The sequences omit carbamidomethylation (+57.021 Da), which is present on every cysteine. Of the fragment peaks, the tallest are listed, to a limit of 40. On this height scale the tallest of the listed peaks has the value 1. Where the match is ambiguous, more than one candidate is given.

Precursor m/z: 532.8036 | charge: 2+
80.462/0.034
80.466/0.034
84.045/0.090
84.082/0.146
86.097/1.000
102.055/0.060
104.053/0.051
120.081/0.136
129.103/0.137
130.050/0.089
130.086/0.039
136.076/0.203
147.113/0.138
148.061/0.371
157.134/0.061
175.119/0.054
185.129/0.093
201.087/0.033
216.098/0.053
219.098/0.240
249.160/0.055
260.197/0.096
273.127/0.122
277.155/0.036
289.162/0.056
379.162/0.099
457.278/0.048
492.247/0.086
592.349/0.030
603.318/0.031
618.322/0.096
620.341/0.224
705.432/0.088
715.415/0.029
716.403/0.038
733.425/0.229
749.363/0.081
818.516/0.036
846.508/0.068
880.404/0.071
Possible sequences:
1. KLSQYILAE: near certain, 99%
PTMs: none
Formula: C49H81N11O15
Precursor error: +1.2 ppm
Share of listed intensity explained: 72%
From protein: Phosphoribosylaminoimidazole-succinocarboxamide synthase (purC, A0A0B7GWX3)
Observed mass: 1063.593 Da
Fragment annotation:
84.045  imm. E-H2O
84.082  imm. K-NH3
86.097  imm. L/I
102.055  imm. E
130.050  y(1)-H2O
136.076  imm. Y
148.061  y(1)
201.087  y(2)-H2O
216.098  int SQ
219.098  y(2)
249.160  int YI-CO
277.155  int YI
379.162  int SQY
457.278  b(4)
492.247  int LSQY
592.349  a(5)
603.318  b(5)-NH3
620.341  b(5)
705.432  a(6)
715.415  b(6)-H2O
716.403  b(6)-NH3
733.425  b(6)
818.516  a(7)
846.508  b(7)
Probably mixed in: IAMMTLDGGR (2+, m/z 532.77): y(1) 175.119, b(2) 185.129, y(3) 289.162, y(6) 618.322, y(7) 749.363, y(8) 880.404

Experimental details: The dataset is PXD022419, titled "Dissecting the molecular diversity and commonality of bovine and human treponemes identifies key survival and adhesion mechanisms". Sample details: organism: Treponema phagedenis; material: cell pellet. Proteolysis: trypsin. Run on Q Exactive.